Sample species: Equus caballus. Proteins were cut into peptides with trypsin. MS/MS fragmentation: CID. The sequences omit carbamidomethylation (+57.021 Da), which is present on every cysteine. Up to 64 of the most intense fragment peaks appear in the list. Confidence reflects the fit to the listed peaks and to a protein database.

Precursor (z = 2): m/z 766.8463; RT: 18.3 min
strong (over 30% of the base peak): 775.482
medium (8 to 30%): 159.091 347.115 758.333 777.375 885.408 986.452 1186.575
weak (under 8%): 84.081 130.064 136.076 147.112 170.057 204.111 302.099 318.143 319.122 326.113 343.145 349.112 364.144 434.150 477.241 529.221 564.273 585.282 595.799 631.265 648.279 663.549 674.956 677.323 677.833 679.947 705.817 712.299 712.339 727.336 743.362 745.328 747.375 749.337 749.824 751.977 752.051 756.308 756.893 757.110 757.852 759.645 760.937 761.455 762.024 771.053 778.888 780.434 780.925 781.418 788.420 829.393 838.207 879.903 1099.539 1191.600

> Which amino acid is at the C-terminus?
Lysine (K)

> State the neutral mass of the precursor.
Take the m/z, subtract 1.00728, multiply what remains by 2, and you get 1531.678 Da.

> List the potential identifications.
{"WCSLTGTYSGSWK": "almost certain"}

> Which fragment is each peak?
m/z 147.11: y1
m/z 477.24: y4
m/z 564.27: y5
m/z 727.34: y6
m/z 885.41: y8
m/z 986.45: y9
m/z 1099.54: y10
m/z 1186.58: y11
m/z 347.12: b2
m/z 434.15: b3
m/z 648.28: b5
m/z 585.28: y11-NH3++
m/z 529.22: b4-H2O
m/z 319.12: a2
m/z 758.33: parent-NH3++
m/z 84.08: Imm-K-NH3
m/z 136.08: Imm-Y
m/z 159.09: Imm-W